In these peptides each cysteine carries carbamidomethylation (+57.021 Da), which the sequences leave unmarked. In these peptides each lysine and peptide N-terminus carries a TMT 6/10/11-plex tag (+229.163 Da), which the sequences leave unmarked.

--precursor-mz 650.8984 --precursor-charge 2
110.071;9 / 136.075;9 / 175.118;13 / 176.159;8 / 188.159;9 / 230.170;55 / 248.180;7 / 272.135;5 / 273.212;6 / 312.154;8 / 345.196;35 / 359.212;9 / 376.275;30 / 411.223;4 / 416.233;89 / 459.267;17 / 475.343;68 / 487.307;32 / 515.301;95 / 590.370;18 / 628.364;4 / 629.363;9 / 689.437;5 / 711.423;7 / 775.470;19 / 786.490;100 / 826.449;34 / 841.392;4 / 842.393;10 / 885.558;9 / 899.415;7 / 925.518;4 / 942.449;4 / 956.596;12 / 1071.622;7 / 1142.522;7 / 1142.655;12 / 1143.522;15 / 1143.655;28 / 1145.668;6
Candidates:
  DAVPVDVK 0.99
Mods: only the fixed ones
Bonds covered: 7 of 7
Protein's organism: Nematostella vectensis
Neutral mass: 1299.782 Da
Annotated peaks:
376.275 → y1
475.343 → y2
590.370 → y3
689.437 → y4
786.490 → y5
885.558 → y6
956.596 → y7
345.196 → b1
416.233 → b2
515.301 → b3
711.423 → b5
826.449 → b6
925.518 → b7
487.307 → a3
312.154 → internal PVD
411.223 → internal VPVD
230.170 → intact tag

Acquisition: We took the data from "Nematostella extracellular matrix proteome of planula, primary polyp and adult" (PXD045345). Source species: Nematostella vectensis. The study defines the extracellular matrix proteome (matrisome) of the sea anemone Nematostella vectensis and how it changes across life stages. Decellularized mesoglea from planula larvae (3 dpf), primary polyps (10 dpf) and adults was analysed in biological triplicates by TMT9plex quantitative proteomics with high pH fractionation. Sample details: material: decellularized mesoglea (extracellular matrix). Proteins were digested with trypsin. Measured on Q Exactive.